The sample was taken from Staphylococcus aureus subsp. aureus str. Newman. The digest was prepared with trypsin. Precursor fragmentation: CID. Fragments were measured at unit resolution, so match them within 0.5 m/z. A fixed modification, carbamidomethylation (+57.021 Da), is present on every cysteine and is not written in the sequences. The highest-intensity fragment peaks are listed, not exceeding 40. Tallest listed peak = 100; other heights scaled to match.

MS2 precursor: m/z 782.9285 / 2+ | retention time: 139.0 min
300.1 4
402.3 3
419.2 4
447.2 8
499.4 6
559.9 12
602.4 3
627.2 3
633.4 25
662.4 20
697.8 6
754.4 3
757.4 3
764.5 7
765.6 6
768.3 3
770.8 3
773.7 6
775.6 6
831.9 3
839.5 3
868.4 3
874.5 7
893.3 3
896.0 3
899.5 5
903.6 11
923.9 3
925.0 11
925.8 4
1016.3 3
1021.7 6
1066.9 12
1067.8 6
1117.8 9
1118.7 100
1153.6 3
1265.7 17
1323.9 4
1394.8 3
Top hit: GLEFPFVIYSGLSK(+8) (confidence 99%)
Elemental formula: C70[13C]6H113N13[15N]2O20 | Theoretical neutral mass: 1563.8428 Da | Intensity explained: 69% | Cleavages seen: 11 of 13 | Source protein: ATP-dependent helicase/nuclease subunit A (addA, A6QFH8) | Protein positions: 786-799 | Taxon: Staphylococcus aureus | Residues the ladder does not order: G11-L12, S13-K14
Peaks accounted for:
300.1 4 b3
402.3 3 unassigned
419.2 4 a4
447.2 8 b4
499.4 6 y5
559.9 12 y10^2
602.4 3 unassigned
627.2 3 unassigned
633.4 25 y11^2
662.4 20 y6
697.8 6 unassigned
754.4 3 y13^2
757.4 3 y7-H2O
764.5 7 unassigned
765.6 6 unassigned
768.3 3 unassigned
770.8 3 unassigned
773.7 6 unassigned
775.6 6 y7
831.9 3 unassigned
839.5 3 unassigned
868.4 3 unassigned
874.5 7 y8
893.3 3 unassigned
896.0 3 unassigned
899.5 5 unassigned
903.6 11 b8
923.9 3 unassigned
925.0 11 unassigned
925.8 4 unassigned
1016.3 3 unassigned
1021.7 6 y9
1066.9 12 unassigned
1067.8 6 unassigned
1117.8 9 unassigned
1118.7 100 y10
1153.6 3 b10
1265.7 17 y11
1323.9 4 b12
1394.8 3 y12